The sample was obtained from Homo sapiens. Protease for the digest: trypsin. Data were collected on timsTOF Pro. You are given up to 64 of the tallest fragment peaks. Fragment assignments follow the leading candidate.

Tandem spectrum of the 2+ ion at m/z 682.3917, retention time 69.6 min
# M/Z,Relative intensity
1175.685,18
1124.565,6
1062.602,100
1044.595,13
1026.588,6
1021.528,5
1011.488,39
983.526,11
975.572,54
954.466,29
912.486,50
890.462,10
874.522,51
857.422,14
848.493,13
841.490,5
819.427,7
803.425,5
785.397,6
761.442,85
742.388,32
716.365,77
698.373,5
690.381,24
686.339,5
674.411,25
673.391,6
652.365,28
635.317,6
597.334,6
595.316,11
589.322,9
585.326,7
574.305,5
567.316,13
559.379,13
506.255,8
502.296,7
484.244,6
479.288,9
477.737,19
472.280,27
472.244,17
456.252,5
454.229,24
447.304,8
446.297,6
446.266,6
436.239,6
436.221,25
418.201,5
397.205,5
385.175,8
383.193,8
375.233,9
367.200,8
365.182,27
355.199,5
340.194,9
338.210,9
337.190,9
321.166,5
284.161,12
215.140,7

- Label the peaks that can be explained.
  284.161 → b3-H2O
446.297 → y4
472.244 → b5-H2O
479.288 → y9-H2O++
559.379 → y5
585.326 → b6-H2O
674.411 → y6
761.442 → y7
874.522 → y8
975.572 → y9
1044.595 → y10-H2O
1062.602 → y10
1175.685 → y11

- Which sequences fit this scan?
  STISTLSDISVLK
Match confidence: firm

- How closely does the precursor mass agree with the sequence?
  m/z calculated: 682.3876. Resulting error: +6.0 ppm.